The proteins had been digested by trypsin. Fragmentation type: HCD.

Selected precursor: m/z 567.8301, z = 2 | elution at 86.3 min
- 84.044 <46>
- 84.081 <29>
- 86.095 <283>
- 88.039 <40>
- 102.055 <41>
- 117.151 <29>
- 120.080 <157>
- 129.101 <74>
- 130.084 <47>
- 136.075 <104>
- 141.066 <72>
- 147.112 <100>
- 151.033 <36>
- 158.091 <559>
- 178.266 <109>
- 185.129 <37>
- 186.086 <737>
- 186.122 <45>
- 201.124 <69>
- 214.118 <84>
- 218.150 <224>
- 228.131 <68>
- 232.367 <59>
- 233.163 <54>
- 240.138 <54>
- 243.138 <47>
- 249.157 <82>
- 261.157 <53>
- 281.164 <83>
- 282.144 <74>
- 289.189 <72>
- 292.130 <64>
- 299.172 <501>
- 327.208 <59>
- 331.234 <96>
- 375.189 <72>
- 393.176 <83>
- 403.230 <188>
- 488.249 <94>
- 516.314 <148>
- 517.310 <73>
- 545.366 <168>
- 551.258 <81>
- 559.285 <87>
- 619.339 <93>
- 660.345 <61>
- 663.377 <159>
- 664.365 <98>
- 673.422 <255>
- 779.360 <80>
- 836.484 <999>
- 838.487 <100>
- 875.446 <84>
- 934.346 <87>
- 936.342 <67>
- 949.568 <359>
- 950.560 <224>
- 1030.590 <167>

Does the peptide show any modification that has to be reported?
None to report.

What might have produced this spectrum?
* NAIYQTLLAK (very high)

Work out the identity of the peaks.
imm Q-NH3 (84.044), imm K-NH3 (84.081), imm L/I (86.095), y1-H2O+ (129.101), y1-NH3+ (130.084), imm Y (136.075), y1+ (147.112), a2+ (158.091), int AI (185.129), b2+ (186.086), y2-NH3+ (201.124), y2+ (218.150), b3-H2O+ (281.164), b3-NH3+ (282.144), int YQ (292.130), b3+ (299.172), y3+ (331.234), int YQT (393.176), y5+ (545.366), y6+ (673.422), y7+ (836.484), y8+ (949.568)

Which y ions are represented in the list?
y1, y2, y3, y5, y6, y7 and y8.

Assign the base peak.
For m/z 836.484, the assignment is y7+: the last 7 residues (YQTLLAK), charge 1+.